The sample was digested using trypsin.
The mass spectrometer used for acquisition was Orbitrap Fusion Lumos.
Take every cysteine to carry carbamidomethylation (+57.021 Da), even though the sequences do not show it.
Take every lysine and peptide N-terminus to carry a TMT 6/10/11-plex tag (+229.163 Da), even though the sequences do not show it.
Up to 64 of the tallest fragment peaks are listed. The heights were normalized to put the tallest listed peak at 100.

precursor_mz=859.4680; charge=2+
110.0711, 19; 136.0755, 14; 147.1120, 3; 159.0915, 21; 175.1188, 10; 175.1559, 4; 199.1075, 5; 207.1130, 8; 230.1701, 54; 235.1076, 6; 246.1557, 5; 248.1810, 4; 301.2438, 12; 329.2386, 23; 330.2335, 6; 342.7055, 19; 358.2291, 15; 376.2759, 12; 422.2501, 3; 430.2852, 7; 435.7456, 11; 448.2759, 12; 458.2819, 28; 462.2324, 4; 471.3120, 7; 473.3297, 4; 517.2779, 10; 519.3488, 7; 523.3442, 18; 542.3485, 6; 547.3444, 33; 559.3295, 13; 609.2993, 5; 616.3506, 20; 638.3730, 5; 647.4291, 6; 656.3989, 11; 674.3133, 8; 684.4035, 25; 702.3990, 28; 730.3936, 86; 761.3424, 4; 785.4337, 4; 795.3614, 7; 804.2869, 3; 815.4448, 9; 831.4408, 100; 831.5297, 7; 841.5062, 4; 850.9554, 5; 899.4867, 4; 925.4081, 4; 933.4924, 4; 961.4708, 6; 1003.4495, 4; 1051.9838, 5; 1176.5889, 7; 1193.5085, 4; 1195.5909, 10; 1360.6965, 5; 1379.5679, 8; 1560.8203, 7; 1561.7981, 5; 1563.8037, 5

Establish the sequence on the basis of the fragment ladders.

Neutral mass 1716.921 Da (precursor m/z 859.4680, 2+).

The y series is read from the C-terminus and starts from water plus a proton (19.018):
y1 376.2759: +357.2581 = K(+229.16)
y2 523.3442: +147.0683 = F
y3 638.3730: +115.0288 = D
y4 785.4337: +147.0607 = F
y5 899.4867: +114.0530 = N
y7 1176.5889: +277.1022 = a gap, perhaps N + Y
y9 1360.6965: +184.1076 = a gap, perhaps A + L/I
Subtracting the last y ion from MH+: 357.23 = Q with the terminal +229.16

With a proton (1.007) as the starting point, the b ladder from the N-terminus reads:
b1 358.2291: +357.2218 = Q with the terminal +229.16
b2 471.3120: +113.0829 = L/I
b3 542.3485: +71.0365 = A
b4 656.3989: +114.0504 = N
b6 933.4924: +277.0935 = a gap, perhaps N + Y
b8 1195.5909: +262.0985 = a gap, perhaps D + F, or M + M
Taking water and the last b ion from MH+ leaves 504.33 = a gap, perhaps F + K(+229.16)

Given the precursor mass, the b ion at 656.3989 and the y ion at 899.4867 break bonds that are 163.05 apart: Y

Answer: the peptide is QLANYNFDFK, with calculated mass 1716.924 Da. Caveat: nothing in these steps tells L from I.

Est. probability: 99%
Labelled peaks: imm. Y (136.0755); intact tag (230.1701); a1 (330.2335); b1 (358.2291); y1 (376.2759); b2 (471.3120); y2 (523.3442); b3 (542.3485); y3 (638.3730); b4 (656.3989); y4 (785.4337); precursor-NH3++ (850.9554); y5 (899.4867); b6 (933.4924); y7 (1176.5889); b8 (1195.5909); y9 (1360.6965)